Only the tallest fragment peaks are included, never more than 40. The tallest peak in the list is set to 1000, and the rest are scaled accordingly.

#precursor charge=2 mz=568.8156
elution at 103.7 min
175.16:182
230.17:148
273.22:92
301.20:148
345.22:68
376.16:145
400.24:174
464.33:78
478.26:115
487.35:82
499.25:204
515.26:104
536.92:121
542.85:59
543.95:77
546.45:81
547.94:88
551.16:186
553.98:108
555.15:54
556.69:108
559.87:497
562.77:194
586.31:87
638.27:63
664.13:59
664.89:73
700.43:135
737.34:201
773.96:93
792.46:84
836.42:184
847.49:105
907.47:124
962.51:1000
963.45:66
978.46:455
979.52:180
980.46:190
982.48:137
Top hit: [+229.1629]-AVVSNFDR (prob. 0.99)
PTMs: a TMT 6/10/11-plex tag on the N-terminus
Chemical formula: C47[13C]4H82N13[15N]O15
Calculated monoisotopic mass: 1135.6189 Da
Precursor mass error: -1.9 ppm
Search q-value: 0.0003
Taxon: Rattus norvegicus
Neutral mass: 1135.617 Da
Residues whose order the peaks leave open: none
Ions assigned:
175.16:182 "y1"
230.17:148 "?"
273.22:92 "a1"
301.20:148 "b1"
345.22:68 "?"
376.16:145 "?"
400.24:174 "b2"
464.33:78 "?"
478.26:115 "?"
487.35:82 "?"
499.25:204 "b3"
515.26:104 "?"
536.92:121 "?"
542.85:59 "?"
543.95:77 "?"
546.45:81 "?"
547.94:88 "?"
551.16:186 "y4"
553.98:108 "?"
555.15:54 "?"
556.69:108 "?"
559.87:497 "prec-H2O^2+"
562.77:194 "?"
586.31:87 "b4"
638.27:63 "y5"
664.13:59 "?"
664.89:73 "?"
700.43:135 "b5"
737.34:201 "y6"
773.96:93 "?"
792.46:84 "?"
836.42:184 "y7"
847.49:105 "b6"
907.47:124 "?"
962.51:1000 "b7"
963.45:66 "b7 M+1"
978.46:455 "?"
979.52:180 "?"
980.46:190 "?"
982.48:137 "?"

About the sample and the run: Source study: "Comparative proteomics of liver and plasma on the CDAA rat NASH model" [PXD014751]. The sample was taken from Rattus norvegicus. The sample: strain: Han Wistar (RjHan:WI); time: 12 weeks on diet; diet: CDAA and CSAA animals mixed in one TMT plex. Proteins were digested with trypsin. MS2 spectra: CID, acquired on Orbitrap Fusion Lumos. Fragments were measured at unit resolution, so match them within 0.5 m/z.